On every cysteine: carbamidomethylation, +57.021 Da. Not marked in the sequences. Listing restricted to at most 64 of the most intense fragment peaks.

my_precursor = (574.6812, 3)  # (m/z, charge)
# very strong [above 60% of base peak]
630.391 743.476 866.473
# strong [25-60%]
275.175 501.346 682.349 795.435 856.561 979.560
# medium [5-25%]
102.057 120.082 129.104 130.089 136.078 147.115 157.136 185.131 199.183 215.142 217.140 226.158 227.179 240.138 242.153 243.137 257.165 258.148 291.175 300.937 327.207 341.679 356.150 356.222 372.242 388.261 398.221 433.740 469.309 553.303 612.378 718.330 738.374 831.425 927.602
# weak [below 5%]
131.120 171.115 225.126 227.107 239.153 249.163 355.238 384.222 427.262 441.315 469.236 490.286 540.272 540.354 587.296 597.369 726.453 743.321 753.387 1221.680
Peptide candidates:
* KPTPEELAILELIQK	99%
Elemental formula: C79H136N18O24
Precursor mass error: +14.1 ppm
Explained intensity: 88%
Backbone bonds with an ion: 12 of 14
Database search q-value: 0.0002
Protein match: Mga helix-turn-helix domain-containing protein (CKN69_00655, A0A7Z8G5R8)
Location: 247-261
Precursor neutral mass: 1721.022 Da
Order taken from the database: K1-P2, P4-E5
Annotated peaks: y6 at 743.476, b8 at 866.473, y5 at 630.391, b6 at 682.349, b7 at 795.435, b9 at 979.560, y7 at 856.561, y4 at 501.346, y2 at 275.175, y2-NH3 at 258.148, int(EL) at 243.137, y3 at 388.261, int(ILE) at 356.222, y1 at 147.115, y1-H2O at 129.104, y8 at 927.602, int(LA-CO) at 157.136, y2-H2O at 257.165, int(IL-CO) at 199.183, int(LA) at 185.131, int(IQ) at 242.153, int(IL) at 227.179, b8^2 at 433.740, immonium E at 102.057, y6^2 at 372.242, int(EL-CO) at 215.142, b2 at 226.158, int(PEE) at 356.150, int(ILEL) at 469.309, y1-NH3 at 130.089, b7^2 at 398.221, b5 at 553.303, y5-H2O at 612.378, b3 at 327.207, b6^2 at 341.679, y6-NH3 at 726.453, b9^2 at 490.286, b11 at 1221.680, int(PEEL) at 469.236, int(PEELA) at 540.272, int(PE) at 227.107, int(ELAI) at 427.262, int(LIQ) at 355.238, int(EL-H2O) at 225.126

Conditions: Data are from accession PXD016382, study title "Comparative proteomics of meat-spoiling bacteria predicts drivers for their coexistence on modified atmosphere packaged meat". The sample: material: bacterial cells; medium: meat simulation medium; time: exponential growth phase. Enzyme used for proteolysis: trypsin. Acquisition details: instrument Q Exactive HF-X, fragmentation HCD.